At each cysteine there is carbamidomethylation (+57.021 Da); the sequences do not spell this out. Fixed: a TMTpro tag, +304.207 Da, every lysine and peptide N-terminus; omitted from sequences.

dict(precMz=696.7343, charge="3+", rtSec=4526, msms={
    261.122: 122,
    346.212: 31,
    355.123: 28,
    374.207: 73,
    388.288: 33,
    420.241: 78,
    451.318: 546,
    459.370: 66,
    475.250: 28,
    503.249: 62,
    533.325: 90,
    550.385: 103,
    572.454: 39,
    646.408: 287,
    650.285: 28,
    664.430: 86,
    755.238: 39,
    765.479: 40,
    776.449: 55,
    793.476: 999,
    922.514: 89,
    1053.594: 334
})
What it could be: {"DILFPYIEENVK": 0.99}
Formula: C86[13C]14H156N16[15N]4O27; Calculated monoisotopic mass: 2087.1800 Da; Precursor mass error: +0.5 ppm; Explained intensity: 91%; Stretches of unproven order: P5-Y6
Interpreted peaks:
y1: 451.318
y2: 550.385
y3: 664.430
y5: 922.514
b1: 420.241
b2: 533.325
b3: 646.408
b4: 793.476
b6: 1053.594
y4-NH3: 776.449
a4: 765.479
int. PY: 261.122
int. PYI: 374.207
int. PYIE: 503.249

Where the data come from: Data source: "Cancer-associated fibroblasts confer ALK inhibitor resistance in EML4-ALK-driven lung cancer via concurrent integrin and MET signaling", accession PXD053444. Organism: Homo sapiens. Proteins were cut into peptides with trypsin. These spectra were measured on Q Exactive.